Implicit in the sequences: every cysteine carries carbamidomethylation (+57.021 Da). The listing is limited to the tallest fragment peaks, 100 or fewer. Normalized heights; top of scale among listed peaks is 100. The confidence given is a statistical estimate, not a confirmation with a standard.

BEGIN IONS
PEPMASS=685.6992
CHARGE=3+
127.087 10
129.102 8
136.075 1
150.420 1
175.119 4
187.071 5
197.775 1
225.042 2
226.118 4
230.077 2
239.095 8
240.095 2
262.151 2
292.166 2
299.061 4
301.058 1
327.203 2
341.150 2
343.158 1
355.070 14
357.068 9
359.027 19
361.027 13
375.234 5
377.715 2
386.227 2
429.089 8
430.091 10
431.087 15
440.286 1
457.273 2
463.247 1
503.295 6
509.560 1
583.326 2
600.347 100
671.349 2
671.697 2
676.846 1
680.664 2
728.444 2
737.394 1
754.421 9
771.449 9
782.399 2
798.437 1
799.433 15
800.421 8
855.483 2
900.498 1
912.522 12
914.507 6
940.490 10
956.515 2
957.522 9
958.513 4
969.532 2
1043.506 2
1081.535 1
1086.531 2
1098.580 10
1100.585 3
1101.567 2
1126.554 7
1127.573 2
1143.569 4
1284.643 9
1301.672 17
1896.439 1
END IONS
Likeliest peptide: KLTNLDNLGEGEK(carb)PQLSR - 90%
Molecular formula: C86H147N27O31
Monoisotopic mass: 2054.0756 Da
Error: +0.1 ppm
Bonds covered: 12 of 17
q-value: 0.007
Protein match: 28 kDa heat- and acid-stable phosphoprotein (LOC113491958, A0A7E5V9P2)
Position in protein: 93-110
Annotated peaks: 175.119 [y(1)] | 262.151 [y(2)] | 375.234 [y(3)] | 503.295 [y(4)] | 600.347 [y(5)] | 771.449 [y(6)] | 386.227 [y(6)(2+)] | 900.498 [y(7)] | 957.522 [y(8)] | 1143.569 [y(10)] | 457.273 [b(4)] | 799.433 [b(7)] | 912.522 [b(8)] | 969.532 [b(9)] | 1098.580 [b(10)] | 1284.643 [b(12)] | 583.326 [y(5)-17] | 292.166 [y(5)-17(2+)] | 754.421 [y(6)-17] | 377.715 [y(6)-17(2+)] | 940.490 [y(8)-17] | 1126.554 [y(10)-17] | 676.846 [y(12)-18(2+)] | 782.399 [b(7)-17] | 187.071 [internal-GE] | 226.118 [internal-PQ] | 230.077 [internal-DN]

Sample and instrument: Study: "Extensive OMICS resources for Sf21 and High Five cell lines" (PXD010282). The study covers Spodoptera frugiperda and Trichoplusia ni. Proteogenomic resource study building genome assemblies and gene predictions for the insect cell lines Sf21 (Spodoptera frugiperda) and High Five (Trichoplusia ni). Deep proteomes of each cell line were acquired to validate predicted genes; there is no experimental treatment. Recorded for this sample: strain: High Five; material: cells; extract: tryptic peptides, high pH reversed-phase prefractionated; method: MaxQuant Andromeda peak list, HCD FTMS. The proteins underwent trypsin digestion. Fragment peaks have been charge-reduced to 1+ wherever their charge could be determined.